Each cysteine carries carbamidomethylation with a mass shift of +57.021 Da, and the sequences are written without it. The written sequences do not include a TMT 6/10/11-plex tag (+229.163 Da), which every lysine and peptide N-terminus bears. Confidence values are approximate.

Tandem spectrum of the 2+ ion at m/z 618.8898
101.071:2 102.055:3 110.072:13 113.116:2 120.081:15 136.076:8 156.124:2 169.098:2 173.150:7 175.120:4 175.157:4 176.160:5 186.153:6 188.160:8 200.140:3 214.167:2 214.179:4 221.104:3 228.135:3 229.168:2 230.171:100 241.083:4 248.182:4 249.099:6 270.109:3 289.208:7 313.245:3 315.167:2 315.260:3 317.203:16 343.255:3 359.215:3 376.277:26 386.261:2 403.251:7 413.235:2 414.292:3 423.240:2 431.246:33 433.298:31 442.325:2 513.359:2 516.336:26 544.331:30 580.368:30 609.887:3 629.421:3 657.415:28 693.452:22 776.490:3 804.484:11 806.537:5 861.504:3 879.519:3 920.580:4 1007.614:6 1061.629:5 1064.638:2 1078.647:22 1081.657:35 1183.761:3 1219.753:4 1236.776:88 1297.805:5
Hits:
1) SNILFGK	0.99
Formula: C52[13C]8H99N11[15N]2O14
Precursor error: +0.6 ppm
Cleavages seen: 6 of 6
From protein: ATP-binding cassette sub-family C member 4 (ABCC4, O15439)
Residues: 491-497
Species: Homo sapiens
Neutral mass: 1235.765 Da
Order not shown by the fragments: none
Peak labels:
m/z 376.28: y1
m/z 433.30: y2
m/z 580.37: y3
m/z 693.45: y4
m/z 806.54: y5
m/z 920.58: y6
m/z 317.20: b1
m/z 431.25: b2
m/z 544.33: b3
m/z 657.42: b4
m/z 804.48: b5
m/z 861.50: b6
m/z 413.24: b2-H2O
m/z 289.21: a1
m/z 403.25: a2
m/z 516.34: a3
m/z 629.42: a4
m/z 776.49: a5
m/z 609.89: parent-H2O++
m/z 1236.78: parent
m/z 200.14: internal NI-CO
m/z 228.14: internal NI
m/z 120.08: immonium F
m/z 230.17: intact tag

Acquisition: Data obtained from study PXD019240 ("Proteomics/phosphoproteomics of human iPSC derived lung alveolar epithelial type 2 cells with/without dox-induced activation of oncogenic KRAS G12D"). Taxonomy: Homo sapiens. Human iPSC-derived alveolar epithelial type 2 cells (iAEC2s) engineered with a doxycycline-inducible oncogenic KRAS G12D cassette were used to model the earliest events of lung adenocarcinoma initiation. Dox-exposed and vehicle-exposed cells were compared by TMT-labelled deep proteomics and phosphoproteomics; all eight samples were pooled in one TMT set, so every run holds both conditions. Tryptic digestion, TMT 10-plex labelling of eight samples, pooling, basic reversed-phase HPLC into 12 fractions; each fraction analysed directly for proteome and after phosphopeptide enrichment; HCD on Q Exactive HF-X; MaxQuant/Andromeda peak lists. Recorded for this sample: strain: iPSC line with NKX2-1 GFP and SFTPC tdTomato reporters; material: iPSC-derived alveolar epithelial type 2 cells; genotype: doxycycline-inducible KRAS G12D in AAVS1; extract: whole proteome; tmt mix: doxycycline vs vehicle. Peptides were produced with trypsin as the protease. Measurements were performed with Q Exactive HF-X as the instrument. Charge deconvolution was applied to those fragments whose charge was readable.